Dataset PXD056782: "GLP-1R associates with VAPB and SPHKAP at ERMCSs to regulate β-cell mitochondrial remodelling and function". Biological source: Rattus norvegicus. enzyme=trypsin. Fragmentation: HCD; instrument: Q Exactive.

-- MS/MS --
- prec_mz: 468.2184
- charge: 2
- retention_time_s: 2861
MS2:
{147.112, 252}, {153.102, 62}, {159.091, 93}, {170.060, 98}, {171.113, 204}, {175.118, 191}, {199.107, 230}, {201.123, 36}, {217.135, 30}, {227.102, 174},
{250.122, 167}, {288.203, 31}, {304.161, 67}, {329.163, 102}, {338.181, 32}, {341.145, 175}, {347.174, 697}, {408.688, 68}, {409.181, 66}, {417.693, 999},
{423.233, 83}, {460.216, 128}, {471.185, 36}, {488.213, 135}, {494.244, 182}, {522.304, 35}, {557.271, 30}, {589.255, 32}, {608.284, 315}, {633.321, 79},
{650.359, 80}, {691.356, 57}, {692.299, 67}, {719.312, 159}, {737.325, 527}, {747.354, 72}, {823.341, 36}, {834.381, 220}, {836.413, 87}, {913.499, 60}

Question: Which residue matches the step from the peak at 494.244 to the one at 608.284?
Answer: The gap equals 114.040 and corresponds to asparagine (N), which has a residue mass of 114.043.

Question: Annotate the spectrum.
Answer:
417.693	y7²⁺
347.174	y3
737.325	y6
608.284	y5
147.112	y1
199.107	b2
834.381	y7
171.113	a2
494.244	y4
341.145	int. PEN
227.102	int. PE
250.122	y2
719.312	y6-H2O
488.213	int. PENF
329.163	y3-H2O
408.688	y7-H2O²⁺
409.181	y7-NH3²⁺
589.255	b5

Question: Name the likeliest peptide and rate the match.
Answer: TPENFPCK, confident, 99%